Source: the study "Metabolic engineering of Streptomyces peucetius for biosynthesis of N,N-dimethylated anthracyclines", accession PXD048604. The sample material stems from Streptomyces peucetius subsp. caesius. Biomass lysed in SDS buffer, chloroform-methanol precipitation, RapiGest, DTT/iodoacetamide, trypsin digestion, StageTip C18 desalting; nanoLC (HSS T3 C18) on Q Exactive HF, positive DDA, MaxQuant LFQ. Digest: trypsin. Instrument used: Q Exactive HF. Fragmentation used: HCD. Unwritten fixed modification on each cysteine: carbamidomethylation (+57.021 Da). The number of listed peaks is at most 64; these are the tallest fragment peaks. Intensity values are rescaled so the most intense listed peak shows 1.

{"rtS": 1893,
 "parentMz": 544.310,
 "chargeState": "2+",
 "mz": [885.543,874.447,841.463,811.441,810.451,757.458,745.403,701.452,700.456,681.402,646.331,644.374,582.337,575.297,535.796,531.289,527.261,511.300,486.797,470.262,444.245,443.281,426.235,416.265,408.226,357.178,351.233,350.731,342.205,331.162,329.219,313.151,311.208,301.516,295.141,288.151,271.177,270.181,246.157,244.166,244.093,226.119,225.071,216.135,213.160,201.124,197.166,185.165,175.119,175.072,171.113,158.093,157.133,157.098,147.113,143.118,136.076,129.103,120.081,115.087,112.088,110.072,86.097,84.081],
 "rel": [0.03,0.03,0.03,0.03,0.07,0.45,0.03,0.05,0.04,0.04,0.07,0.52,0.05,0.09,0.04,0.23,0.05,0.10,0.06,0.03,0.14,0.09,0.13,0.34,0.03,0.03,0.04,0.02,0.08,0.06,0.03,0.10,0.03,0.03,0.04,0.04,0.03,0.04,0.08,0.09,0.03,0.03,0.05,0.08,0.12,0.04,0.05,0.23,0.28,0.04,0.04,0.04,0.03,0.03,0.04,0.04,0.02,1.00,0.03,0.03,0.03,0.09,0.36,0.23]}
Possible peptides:
  DSKLIDGAIR (confidence 99%)
Mods: none; Chemical formula: C46H82N14O16; Calculated mass: 1086.6033 Da; Share of listed intensity explained: 53%; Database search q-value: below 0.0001; From protein: Large ribosomal subunit protein uL5 (rplE, A0ABY6IA52); Protein positions: 51-60; Organism: Streptomyces peucetius; Order taken from the database: G7-I9
Identified fragments: 84.081 imm(K-NH3), 86.097 imm(L/I), 112.088 imm(R-NH3), 158.093 y(1)-NH3+, 175.072 a(2)+, 175.119 y(1)+, 216.135 internal-SK, 244.093 internal-DGA, 271.177 y(2)-NH3+, 311.208 internal-SKL-H2O, 313.151 b(3)-H2O+, 329.219 internal-SKL, 331.162 b(3)+, 342.205 internal-LID, 357.178 internal-IDGA, 416.265 y(4)+, 426.235 b(4)-H2O+, 443.281 y(8)++, 444.245 b(4)+, 486.797 y(9)++, 531.289 y(5)+, 535.796 prec-NH3++, 644.374 y(6)+, 757.458 y(7)+